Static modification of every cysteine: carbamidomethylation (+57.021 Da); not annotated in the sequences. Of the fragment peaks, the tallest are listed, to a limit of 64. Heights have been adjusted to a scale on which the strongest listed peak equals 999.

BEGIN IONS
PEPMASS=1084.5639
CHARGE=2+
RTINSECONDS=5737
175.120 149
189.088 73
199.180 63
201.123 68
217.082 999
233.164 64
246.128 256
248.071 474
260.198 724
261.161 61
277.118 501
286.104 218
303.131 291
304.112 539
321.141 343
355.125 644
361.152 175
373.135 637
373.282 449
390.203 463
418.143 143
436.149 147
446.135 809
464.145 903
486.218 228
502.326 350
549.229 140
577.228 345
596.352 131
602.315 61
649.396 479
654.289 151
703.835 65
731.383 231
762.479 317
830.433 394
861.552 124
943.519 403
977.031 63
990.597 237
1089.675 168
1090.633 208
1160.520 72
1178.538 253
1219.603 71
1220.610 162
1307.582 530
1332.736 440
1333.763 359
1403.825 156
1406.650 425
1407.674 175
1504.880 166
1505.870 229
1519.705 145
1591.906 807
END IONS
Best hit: TDSCISTADKVEVLFELIK
Reliability: almost certain, 99%
Next best: none close
Modifications: only the fixed ones | Mass error: +2.3 ppm | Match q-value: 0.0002 | Observed mass: 2167.113 Da | Order taken from the database: T1-D2, A8-K10, I18-K19
Interpreted peaks:
* 217.082 = b2
* 464.145 = b4
* 446.135 = b4-H2O
* 1591.906 = y14
* 260.198 = y2
* 304.112 = b3
* 1307.582 = b12
* 277.118 = internal-FE
* 649.396 = y5
* 248.071 = internal-SC
* 390.203 = internal-LFE
* 373.282 = y3
* 1406.650 = b13
* 502.326 = y4
* 577.228 = b5
* 762.479 = y6
* 1178.538 = b11
* 990.597 = y8
* 286.104 = b3-H2O
* 361.152 = internal-SCI
* 1089.675 = y9
* 1504.880 = y13
* 1403.825 = y12
* 654.289 = b12²⁺
* 436.149 = a4
* 1519.705 = b14
* 861.552 = y7
* 189.088 = a2
* 1160.520 = b11-H2O
* 201.123 = internal-IS
* 703.835 = b13²⁺
* 233.164 = internal-LF-CO
* 261.161 = internal-LF

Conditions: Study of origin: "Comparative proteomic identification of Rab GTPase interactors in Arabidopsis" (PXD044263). Biological source: Arabidopsis thaliana. The sample: strain: Col-0; material: roots; treatment: naphthyl acetic acid; dose: 5 µM; time: 3 days after treatment (17 days growth); medium: 0.3x Murashige and Skoog, 1% sucrose, liquid; extract: anti-GFP co-immunoprecipitation of crosslinked microsomes. Proteolysis was carried out with trypsin. Acquired on Q Exactive.